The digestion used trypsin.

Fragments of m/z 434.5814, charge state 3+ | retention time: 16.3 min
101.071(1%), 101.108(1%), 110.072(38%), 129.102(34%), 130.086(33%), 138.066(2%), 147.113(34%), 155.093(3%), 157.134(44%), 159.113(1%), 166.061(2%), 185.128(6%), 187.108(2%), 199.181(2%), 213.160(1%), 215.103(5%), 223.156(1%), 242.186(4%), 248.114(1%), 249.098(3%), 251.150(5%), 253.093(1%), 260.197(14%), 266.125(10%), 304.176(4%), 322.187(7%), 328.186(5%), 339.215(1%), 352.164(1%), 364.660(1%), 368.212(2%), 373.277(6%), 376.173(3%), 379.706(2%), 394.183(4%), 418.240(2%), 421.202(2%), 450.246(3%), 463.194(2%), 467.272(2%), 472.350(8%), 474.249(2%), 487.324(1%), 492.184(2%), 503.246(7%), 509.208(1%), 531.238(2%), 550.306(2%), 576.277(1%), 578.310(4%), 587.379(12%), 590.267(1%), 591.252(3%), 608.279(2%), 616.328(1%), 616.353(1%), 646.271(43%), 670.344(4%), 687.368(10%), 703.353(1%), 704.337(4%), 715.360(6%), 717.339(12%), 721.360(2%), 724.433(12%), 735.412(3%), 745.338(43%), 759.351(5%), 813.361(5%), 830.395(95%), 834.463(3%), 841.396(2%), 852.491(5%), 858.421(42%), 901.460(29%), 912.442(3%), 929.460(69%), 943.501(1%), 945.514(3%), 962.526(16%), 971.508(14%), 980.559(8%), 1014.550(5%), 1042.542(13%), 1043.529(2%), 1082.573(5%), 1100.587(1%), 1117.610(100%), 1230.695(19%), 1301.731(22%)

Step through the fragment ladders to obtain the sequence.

The precursor ion (m/z 434.5814, charge 3+) has a neutral mass of 1300.722 Da.

With water plus a proton (19.018) as the starting point, the y ladder from the C-terminus reads:
y1 147.113: +128.095 = K
y2 260.197: +113.084 = L/I
y3 373.277: +113.080 = L/I
y4 472.350: +99.073 = V
y5 587.379: +115.029 = D
y6 724.433: +137.054 = H
y7 852.491: +128.058 = Q
y8 980.559: +128.068 = Q
y9 1117.610: +137.051 = H
y10 1230.695: +113.085 = L/I
Going from the last y ion to the whole peptide (MH+): 71.03 = A

b-ion ladder, read starting at the N-terminus, from a single proton (1.007):
b2 185.128: +184.121 = perhaps A + L/I (order unknown)
b3 322.187: +137.059 = H
b4 450.246: +128.059 = Q
b5 578.310: +128.064 = Q
b6 715.360: +137.050 = H
b7 830.395: +115.035 = D
b8 929.460: +99.065 = V
b9 1042.542: +113.082 = L/I
Whole peptide (MH+, less water) minus the last b ion: 241.18 = perhaps K + L/I (order unknown)

ALHQQHDVLLK, calculated mass 1300.725 Da, is the peptide that was matched. The masses do not tell L from I, so that choice is not read from the ladders.

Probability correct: 0.99
Labelled peaks:
101.071 immonium Q
101.108 immonium K
110.072 immonium H
129.102 y1-H2O
130.086 y1-NH3
147.113 y1
157.134 a2
185.128 b2
187.108 int. DV-CO
213.160 int. VL
215.103 int. DV
223.156 int. LH-CO
242.186 y2-H2O
251.150 int. LH
253.093 int. HD
260.197 y2
266.125 int. HQ
304.176 b3-H2O
322.187 b3
328.186 int. DVL
352.164 int. HDV
373.277 y3
394.183 int. HQQ
418.240 y7-NH3^2
450.246 b4
472.350 y4
509.208 int. QQHD
531.238 int. HQQH
550.306 y9-H2O^2
578.310 b5
587.379 y5
687.368 a6
715.360 b6
724.433 y6
813.361 b7-NH3
830.395 b7
852.491 y7
901.460 a8
912.442 b8-NH3
929.460 b8
980.559 y8
1014.550 a9
1042.542 b9
1100.587 y9-NH3
1117.610 y9
1230.695 y10
1301.731 precursor